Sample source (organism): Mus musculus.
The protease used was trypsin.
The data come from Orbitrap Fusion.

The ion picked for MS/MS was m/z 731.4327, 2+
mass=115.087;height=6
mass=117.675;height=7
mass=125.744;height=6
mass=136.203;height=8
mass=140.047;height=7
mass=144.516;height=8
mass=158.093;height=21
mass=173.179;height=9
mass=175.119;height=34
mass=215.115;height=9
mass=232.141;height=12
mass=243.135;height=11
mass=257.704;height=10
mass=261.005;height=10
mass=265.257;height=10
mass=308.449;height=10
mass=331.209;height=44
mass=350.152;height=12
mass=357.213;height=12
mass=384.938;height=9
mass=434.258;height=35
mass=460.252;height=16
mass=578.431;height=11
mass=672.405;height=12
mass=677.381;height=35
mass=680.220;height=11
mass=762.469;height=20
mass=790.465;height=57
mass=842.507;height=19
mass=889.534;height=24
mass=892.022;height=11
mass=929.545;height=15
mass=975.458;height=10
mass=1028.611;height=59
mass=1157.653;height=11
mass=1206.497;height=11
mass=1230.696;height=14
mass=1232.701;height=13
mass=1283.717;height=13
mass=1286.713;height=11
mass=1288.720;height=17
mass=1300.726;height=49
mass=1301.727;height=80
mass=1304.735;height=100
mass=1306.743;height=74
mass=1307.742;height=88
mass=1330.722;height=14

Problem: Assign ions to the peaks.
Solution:
- 175.119: y1 +R
- 232.141: y2 +G
- 331.209: y3 +V
- 460.252: y4 +E
- 672.405: y6 +VL
- 842.507: y8 +GI
- 929.545: y9 +S
- 1028.611: y10 +V
- 434.258: b1 +[TMTpro]-E
- 677.381: b4 +VSG
- 790.465: b5 +I
- 889.534: b6 +V
- 158.093: y1-NH3
- 215.115: y2-NH3
- 762.469: a5
- 357.213: internal VSGI

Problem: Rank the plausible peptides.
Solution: [TMTpro]-EVSGIVLEVGR, probability 99%

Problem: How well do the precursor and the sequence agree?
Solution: By calculation the m/z is 731.4334, which means an error of -1.0 ppm.

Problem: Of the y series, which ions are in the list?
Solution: y1, y2, y3, y4, y6, y8, y9 and y10.

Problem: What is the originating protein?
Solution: Quinone oxidoreductase-like protein 1 (Cryzl1, Q921W4), residues 65 to 75.